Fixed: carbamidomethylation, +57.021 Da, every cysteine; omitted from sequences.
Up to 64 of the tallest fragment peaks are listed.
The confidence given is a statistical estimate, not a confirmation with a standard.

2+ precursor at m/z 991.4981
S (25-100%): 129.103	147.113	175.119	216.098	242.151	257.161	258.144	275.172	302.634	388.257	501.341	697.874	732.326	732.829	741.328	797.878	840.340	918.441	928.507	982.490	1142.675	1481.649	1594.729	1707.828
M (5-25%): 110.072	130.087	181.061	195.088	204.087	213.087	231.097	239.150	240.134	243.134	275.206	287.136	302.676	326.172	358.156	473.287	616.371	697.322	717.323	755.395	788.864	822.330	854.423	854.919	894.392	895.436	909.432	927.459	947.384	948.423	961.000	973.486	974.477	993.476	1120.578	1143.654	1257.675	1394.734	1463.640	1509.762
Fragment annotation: y1 +K (147.113) | y2 +Q (275.172) | y3 +I (388.257) | y4 +I (501.341) | y5 +D (616.371) | y10 (1142.675) | y11 +D (1257.675) | y12 +H (1394.734) | y12++ (697.874) | y13 +D (1509.762) | y13++ (755.395) | b2 +ET (231.097) | b7 (840.340) | b13 (1481.649) | b13++ (741.328) | b14 +I (1594.729) | b14++ (797.878) | b15 +I (1707.828) | b15++ (854.423) | b16++ +Q (918.441) | y1-H2O (129.103) | y1-NH3 (130.087) | y2-H2O (257.161) | y2-NH3 (258.144) | b2-H2O (213.087) | b3-H2O (326.172) | b7-H2O (822.330) | b13-H2O (1463.640) | b13-H2O++ (732.326) | b13-NH3++ (732.829) | b14-H2O++ (788.864) | b16-H2O++ (909.432) | p-H2O++ (982.490) | int(IQ) (242.151) | int(IE) (243.134) | immonium H (110.072) | b15++ isotope (854.919)
Candidate: ETIEDHDERLGADIIQK
Confidence: 0.99
Other possibilities: none found
Modified residues: none
Molecular formula: C83H136N24O32
Theoretical neutral mass: 1980.9752 Da
Precursor error: +3.2 ppm
Order taken from the database: E1-T2, I3-E4, E8-A12

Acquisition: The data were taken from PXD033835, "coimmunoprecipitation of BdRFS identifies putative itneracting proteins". This sample is of Brachypodium distachyon origin. The study looks for proteins that interact with the Brachypodium distachyon Regulator of Stress and Flowering protein (BdRFS) in healthy leaf tissue. An N-terminally His-SUMO-tagged BdRFS, truncated by its first 45 residues to make it soluble, was used as bait for co-immunoprecipitation, and the eluted proteins were identified by LC-MS/MS. Recorded for this sample: material: leaf; health: healthy; extract: co-immunoprecipitation eluate, in-gel trypsin digest. Proteins were subjected to digestion with trypsin. Mass spectrometer Q Exactive HF, fragmentation HCD.